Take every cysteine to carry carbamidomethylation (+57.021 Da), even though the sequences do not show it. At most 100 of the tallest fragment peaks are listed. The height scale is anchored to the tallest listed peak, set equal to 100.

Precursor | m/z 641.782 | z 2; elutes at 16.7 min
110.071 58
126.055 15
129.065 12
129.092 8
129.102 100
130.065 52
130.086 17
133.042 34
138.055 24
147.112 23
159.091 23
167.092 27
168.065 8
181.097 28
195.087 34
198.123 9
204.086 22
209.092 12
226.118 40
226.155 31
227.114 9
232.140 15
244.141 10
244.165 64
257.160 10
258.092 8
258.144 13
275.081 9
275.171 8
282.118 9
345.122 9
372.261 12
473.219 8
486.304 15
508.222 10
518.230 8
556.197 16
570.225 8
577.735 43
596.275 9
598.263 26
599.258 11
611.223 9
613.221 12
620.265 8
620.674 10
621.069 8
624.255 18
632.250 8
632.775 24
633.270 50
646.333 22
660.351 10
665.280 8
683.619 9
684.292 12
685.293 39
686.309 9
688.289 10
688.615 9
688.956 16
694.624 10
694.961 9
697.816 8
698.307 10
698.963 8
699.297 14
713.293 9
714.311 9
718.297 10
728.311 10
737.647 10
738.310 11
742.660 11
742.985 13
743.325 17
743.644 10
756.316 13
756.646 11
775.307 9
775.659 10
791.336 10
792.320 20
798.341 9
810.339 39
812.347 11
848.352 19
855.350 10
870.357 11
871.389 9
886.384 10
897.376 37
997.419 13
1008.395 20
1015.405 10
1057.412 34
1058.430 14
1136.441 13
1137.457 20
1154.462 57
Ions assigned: 147.11 y1+ +K, 275.17 y2+ +Q, 598.26 y4+ +YC, 713.29 y5+ +D, 810.34 y6+ +P, 897.38 y7+ +S, 1057.41 y8+ +C, 1154.46 y9+ +P, 577.74 y9++, 226.16 b2+ +KP, 473.22 b4+ +CS, 685.29 b6+ +PD, 848.35 b7+ +Y, 1008.40 b8+ +C, 1136.44 b9+ +Q, 129.10 y1-H2O+, 130.09 y1-NH3+, 257.16 y2-H2O+, 258.14 y2-NH3+, 792.32 y6-H2O+, 632.78 prec-H2O++, 633.27 prec-NH3++, 345.12 int PCS, 133.04 C(cam) immonium
Possible identities: {"KPCSPDYCQK": "99%"}
Calculated monoisotopic mass: 1281.5482 Da
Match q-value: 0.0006
Measured neutral mass: 1281.549 Da

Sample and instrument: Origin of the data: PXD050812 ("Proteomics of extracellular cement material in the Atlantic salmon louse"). The sample under study is from Lepeophtheirus salmonis. Cement dissected from adult female lice, SDS-PAGE with colloidal Coomassie, 100 kDa band excised, in-gel reduction, alkylation and trypsin digestion; nanoLC C18 Orbitrap Eclipse with FAIMS, DDA. Recorded for this sample: material: cement (egg string material); time: adult female; extract: SDS-PAGE gel band at 100 kDa. For digestion, trypsin was used. The instrument in this experiment was Orbitrap Eclipse; ions were fragmented by HCD.